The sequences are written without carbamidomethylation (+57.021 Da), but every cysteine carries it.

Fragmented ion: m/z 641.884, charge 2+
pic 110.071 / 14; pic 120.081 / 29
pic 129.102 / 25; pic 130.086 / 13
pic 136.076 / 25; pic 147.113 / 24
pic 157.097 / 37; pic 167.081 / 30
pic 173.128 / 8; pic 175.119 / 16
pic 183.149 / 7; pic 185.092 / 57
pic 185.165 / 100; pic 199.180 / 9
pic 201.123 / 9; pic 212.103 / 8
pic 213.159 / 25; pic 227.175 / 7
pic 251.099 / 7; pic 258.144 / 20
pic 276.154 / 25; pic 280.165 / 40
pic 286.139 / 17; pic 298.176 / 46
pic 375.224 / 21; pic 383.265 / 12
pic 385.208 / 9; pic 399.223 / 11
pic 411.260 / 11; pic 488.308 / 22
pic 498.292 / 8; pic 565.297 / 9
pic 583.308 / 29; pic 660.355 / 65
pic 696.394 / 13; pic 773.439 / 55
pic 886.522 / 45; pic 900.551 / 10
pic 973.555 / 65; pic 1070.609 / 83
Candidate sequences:
1. VIPSLLGDIVEK (almost certain)
Modifications: none; Monoisotopic mass: 1281.7544 Da; Matched intensity: 85%; Cleavages seen: 9 of 11; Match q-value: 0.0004; Organism: Spodoptera frugiperda; Measured neutral mass: 1281.753 Da
Matched peaks: 129.102 is y_1-H2O; 130.086 is y_1-NH3; 147.113 is y_1; 157.097 is int. PS-CO; 167.081 is int. PS-H2O; 173.128 is int. SL-CO; 185.092 is int. PS; 185.165 is a_2; 199.180 is int. LL-CO; 201.123 is int. SL; 213.159 is b_2; 227.175 is int. LL; 258.144 is y_2-H2O; 276.154 is y_2; 280.165 is int. IPS-H2O; 286.139 is int. LGD; 298.176 is int. IPS; 375.224 is y_3; 385.208 is int. GDIV; 399.223 is int. LLGD; 411.260 is int. IPSL; 488.308 is y_4; 583.308 is int. PSLLGD; 660.355 is y_6; 773.439 is y_7; 886.522 is y_8; 973.555 is y_9; 1070.609 is y_10

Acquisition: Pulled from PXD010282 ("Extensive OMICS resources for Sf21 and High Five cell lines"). Organisms in this study: Spodoptera frugiperda and Trichoplusia ni. Experimental condition: strain: Sf21; material: cells; extract: tryptic peptides, high pH reversed-phase prefractionated; method: MaxQuant Andromeda peak list, HCD FTMS. Enzymatic digestion was performed using trypsin. The software merged each recognised isotope cluster into one peak at charge 1.